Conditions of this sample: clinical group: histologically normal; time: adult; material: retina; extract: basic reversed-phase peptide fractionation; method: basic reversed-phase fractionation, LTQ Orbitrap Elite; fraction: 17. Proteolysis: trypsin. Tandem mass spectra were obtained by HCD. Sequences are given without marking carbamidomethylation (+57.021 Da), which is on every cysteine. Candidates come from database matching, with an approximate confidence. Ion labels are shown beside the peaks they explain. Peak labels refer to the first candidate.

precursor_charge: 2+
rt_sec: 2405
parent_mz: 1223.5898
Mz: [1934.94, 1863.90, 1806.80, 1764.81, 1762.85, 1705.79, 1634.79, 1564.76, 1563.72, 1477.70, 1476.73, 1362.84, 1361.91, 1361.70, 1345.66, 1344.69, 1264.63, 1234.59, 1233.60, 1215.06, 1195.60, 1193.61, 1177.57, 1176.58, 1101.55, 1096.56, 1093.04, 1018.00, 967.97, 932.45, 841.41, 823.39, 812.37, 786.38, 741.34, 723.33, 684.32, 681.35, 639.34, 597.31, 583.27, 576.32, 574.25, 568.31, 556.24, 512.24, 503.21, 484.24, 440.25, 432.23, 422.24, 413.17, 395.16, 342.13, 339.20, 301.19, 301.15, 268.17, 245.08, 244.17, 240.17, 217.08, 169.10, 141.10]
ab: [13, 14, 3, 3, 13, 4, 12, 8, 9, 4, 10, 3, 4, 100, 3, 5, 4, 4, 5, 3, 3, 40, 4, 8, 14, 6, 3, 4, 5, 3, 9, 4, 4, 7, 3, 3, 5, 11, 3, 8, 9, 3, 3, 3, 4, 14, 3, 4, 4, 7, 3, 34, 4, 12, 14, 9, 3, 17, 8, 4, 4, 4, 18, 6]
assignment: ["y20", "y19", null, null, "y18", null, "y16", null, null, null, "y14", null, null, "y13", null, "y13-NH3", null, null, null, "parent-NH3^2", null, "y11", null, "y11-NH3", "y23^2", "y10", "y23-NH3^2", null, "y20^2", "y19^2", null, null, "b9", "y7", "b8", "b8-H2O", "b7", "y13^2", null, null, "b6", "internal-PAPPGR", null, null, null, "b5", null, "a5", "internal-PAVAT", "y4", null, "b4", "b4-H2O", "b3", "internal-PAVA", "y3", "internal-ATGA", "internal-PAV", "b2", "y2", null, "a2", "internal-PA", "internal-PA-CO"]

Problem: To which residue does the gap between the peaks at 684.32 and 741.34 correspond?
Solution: The gap is 57.02, which matches glycine (G), residue mass 57.02.

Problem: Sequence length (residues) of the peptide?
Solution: Residues: 25.

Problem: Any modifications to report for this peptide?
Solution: No modification to report.

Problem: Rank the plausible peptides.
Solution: DEPAVATGAASDPAPPGRPQEMGPK
Confidence: 0.99
Close rivals: -